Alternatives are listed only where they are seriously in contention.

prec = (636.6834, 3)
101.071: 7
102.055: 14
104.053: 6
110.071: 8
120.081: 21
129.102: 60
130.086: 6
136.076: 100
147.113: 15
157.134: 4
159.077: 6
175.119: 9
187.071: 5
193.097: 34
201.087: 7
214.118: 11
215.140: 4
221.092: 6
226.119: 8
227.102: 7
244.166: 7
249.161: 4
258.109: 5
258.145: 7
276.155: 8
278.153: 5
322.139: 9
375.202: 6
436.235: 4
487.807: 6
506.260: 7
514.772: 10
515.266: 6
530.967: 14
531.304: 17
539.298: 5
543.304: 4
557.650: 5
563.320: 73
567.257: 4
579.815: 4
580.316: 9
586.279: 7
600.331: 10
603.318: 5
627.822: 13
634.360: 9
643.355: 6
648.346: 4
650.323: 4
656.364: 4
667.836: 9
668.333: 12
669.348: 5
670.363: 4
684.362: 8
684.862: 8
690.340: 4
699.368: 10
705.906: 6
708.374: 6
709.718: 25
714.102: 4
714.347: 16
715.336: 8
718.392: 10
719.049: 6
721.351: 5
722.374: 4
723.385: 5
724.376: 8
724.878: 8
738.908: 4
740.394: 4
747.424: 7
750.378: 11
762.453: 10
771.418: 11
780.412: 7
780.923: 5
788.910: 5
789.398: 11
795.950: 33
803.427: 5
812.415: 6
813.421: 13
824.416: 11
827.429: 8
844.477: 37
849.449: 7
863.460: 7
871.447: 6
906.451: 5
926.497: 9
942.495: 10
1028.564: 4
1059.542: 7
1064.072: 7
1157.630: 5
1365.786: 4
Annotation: 136.076 -> Imm-Y | 563.320 -> y14+++ | 129.102 -> y1-H2O+ | 844.477 -> y14++ | 193.097 -> a2+ | 795.950 -> y13++ | 531.304 -> y13+++ M+1 | 714.347 -> internal-PPQLYD | 147.113 -> y1+ | 530.967 -> y13+++ | 102.055 -> Imm-E | 762.453 -> y6+ | 634.360 -> y5+ | 101.071 -> Imm-Q | 747.424 -> y12++ | 506.260 -> y4+ | 130.086 -> y1-NH3+ | 487.807 -> y8++ | 104.053 -> Imm-M | 221.092 -> b2+ | 278.153 -> y2+ | 738.908 -> y12-NH3++ | 1365.786 -> y11+
Proposed peptide: GYPPQLYDLVKKEVMK, almost certain, 99%
Chemical formula: C89H142N20O24S
Calculated monoisotopic mass: 1907.0227 Da
Share of listed intensity explained: 47%
Bonds covered: 10 of 15
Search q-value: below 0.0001
Neutral mass: 1907.028 Da

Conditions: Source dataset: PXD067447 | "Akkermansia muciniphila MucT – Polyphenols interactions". The biological material was derived from Akkermansia muciniphila ATCC BAA-835. Recorded for this sample: strain: MucT (ATCC BAA-835); material: cells; medium: basal medium; treatment: vehicle control; time: 21 h. The proteins had been digested by trypsin. Spectra were acquired by HCD fragmentation; the instrument was Orbitrap Exploris 480.